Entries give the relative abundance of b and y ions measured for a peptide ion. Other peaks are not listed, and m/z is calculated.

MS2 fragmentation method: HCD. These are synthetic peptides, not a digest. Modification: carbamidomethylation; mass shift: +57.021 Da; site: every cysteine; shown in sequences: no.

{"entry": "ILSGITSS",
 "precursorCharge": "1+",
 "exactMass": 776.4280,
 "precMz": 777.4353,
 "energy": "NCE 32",
 "mzs": [193.082,227.175,294.130,314.207,371.229,484.313,551.267,585.361],
 "intensities": [5,42,22,13,100,18,9,7],
 "ann": ["y2","b2","y3","b3","b4","b5","y6","b6"]}

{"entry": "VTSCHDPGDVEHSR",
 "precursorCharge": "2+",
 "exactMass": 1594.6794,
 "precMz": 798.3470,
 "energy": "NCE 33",
 "mzs": [175.119,201.123,262.151,399.210,448.186,528.253,574.758,585.245,627.321,654.773,698.289,700.272,742.348,748.813,799.369,896.422,969.373,1011.449,1068.442,1148.508,1197.484,1334.543,1395.571],
 "intensities": [4,4,4,9,1,3,11,7,16,6,13,35,1,12,3,100,6,17,1,8,2,2,3],
 "ann": ["y1","b2","y2","y3","b4","y4","y10++","b5","y5","y11++","y12++","b6","y6","y13++","y7","y8","b9","y9","b10","y10","b11","b12","y12"]}

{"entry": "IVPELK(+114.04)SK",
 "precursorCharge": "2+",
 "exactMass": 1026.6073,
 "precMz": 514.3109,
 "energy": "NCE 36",
 "mzs": [147.113,213.160,234.145,408.235,457.769,476.283,589.367,718.409,815.462],
 "intensities": [4,19,7,100,1,34,66,51,95],
 "ann": ["y1","b2","y2","y6++","y7++","y3","y4","y5","y6"]}

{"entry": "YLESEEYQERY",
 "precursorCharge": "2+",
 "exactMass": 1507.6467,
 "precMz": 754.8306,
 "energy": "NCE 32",
 "mzs": [182.081,277.155,338.182,406.197,467.225,493.229,595.283,758.347,887.389,1016.432,1103.464,1232.507,1345.591],
 "intensities": [2,62,20,11,17,3,30,44,42,26,83,100,14],
 "ann": ["y1","b2","y2","b3","y3","b4","y4","y5","y6","y7","y8","y9","y10"]}

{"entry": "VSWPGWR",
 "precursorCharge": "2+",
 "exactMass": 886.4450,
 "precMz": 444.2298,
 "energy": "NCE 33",
 "mzs": [175.119,187.108,258.140,351.180,361.198,418.220,515.273,701.352,788.384],
 "intensities": [12,7,11,1,4,8,100,19,26],
 "ann": ["y1","b2","y4++","y5++","y2","y3","y4","y5","y6"]}

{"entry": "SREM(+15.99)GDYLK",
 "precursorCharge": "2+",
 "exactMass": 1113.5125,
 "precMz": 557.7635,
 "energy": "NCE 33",
 "mzs": [147.113,244.140,260.197,289.124,346.637,373.183,423.260,428.169,520.218,577.240,692.267,855.330,871.387,968.414],
 "intensities": [71,4,24,2,13,3,27,2,3,2,100,77,3,38],
 "ann": ["y1","b2","y2","b5++","b6++","b3","y3","b7++","b4","b5","b6","b7","y7","b8"]}

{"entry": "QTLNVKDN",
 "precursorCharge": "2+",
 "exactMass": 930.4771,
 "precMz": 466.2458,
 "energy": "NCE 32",
 "mzs": [133.061,230.114,248.088,376.183,400.219,457.241,475.251,589.294,702.378],
 "intensities": [21,17,29,100,10,74,52,62,26],
 "ann": ["y1","b2","y2","y3","b7++","b4","y4","y5","y6"]}

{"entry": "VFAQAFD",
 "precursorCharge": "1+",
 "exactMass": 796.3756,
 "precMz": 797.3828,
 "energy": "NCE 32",
 "mzs": [247.144,281.113,318.181,352.150,446.240,480.209,517.277,664.345],
 "intensities": [100,30,75,23,52,23,88,25],
 "ann": ["b2","y2","b3","y3","b4","y4","b5","b6"]}

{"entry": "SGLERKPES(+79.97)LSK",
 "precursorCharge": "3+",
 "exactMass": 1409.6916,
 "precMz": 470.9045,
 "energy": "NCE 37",
 "mzs": [145.061,147.113,234.145,258.145,347.229,370.665,387.187,449.243,543.289,671.383,897.479],
 "intensities": [53,100,92,23,9,8,7,7,29,58,8],
 "ann": ["b2","y1","y2","b3","y3","y6++","b4","b8++","b5","b6","b8"]}

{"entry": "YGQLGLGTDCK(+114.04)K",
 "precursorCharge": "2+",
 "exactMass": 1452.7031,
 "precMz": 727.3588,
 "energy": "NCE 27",
 "mzs": [147.113,221.092,349.151,389.251,462.235,519.256,549.281,617.316,632.340,645.827,664.308,765.356,822.377,905.436,935.461,992.483,1105.567,1307.605],
 "intensities": [10,8,62,10,11,11,12,6,10,7,6,14,72,13,24,100,40,4],
 "ann": ["y1","b2","b3","y2","b4","b5","y3","y10++","b6","y11++","y4","y5","y6","b9","y7","y8","y9","b11"]}

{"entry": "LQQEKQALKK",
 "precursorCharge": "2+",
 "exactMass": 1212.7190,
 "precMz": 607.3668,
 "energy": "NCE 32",
 "mzs": [147.113,242.150,275.208,370.208,388.292,459.329,486.795,550.825,587.388,715.482,755.405,826.442,844.525,939.526,972.584],
 "intensities": [38,76,37,12,12,11,11,27,11,25,10,30,41,35,100],
 "ann": ["y1","b2","y2","b3","y3","y4","y8++","y9++","y5","y6","b6","b7","y7","b8","y8"]}

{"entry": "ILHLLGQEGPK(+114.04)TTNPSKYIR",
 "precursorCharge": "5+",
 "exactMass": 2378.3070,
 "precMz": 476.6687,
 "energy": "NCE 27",
 "mzs": [175.119,227.175,288.203,295.705,364.234,382.227,388.245,439.248,441.246,451.266,452.766,473.597,477.318,481.277,489.772,492.604,535.618,540.296,578.304,579.361,590.402,597.311,635.006,647.424,650.872,661.365,666.393,672.701,709.891,738.402,763.446,775.482,802.923,877.489,895.463,961.547,978.537],
 "intensities": [11,19,6,4,58,57,11,20,6,52,8,100,30,13,24,76,12,91,11,28,16,50,33,6,7,30,18,27,61,58,37,15,29,7,20,6,5],
 "ann": ["y1","b2","y2","b5++","b3","y6++","b7++","y7++","y10+++","y3","b8++","y11+++","b4","b9++","y8++","y12+++","y13+++","y9++","y14+++","y4","b5","y15+++","y16+++","b6","b11++","y10++","y5","y17+++","y11++","y12++","y6","b7","y13++","y7","y15++","b9","y8"]}

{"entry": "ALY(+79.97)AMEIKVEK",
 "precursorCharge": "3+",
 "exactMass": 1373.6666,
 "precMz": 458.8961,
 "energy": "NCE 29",
 "mzs": [147.113,185.128,276.155,308.705,375.224,428.158,438.747,474.265,499.195,503.319,595.780,616.403,630.236,652.322,745.445,759.278,876.486,947.523],
 "intensities": [40,24,16,23,26,25,18,20,25,38,100,29,9,36,34,8,22,14],
 "ann": ["y1","b2","y2","y5++","y3","b3","y7++","y8++","b4","y4","y9++","y5","b5","y10++","y6","b6","y7","y8"]}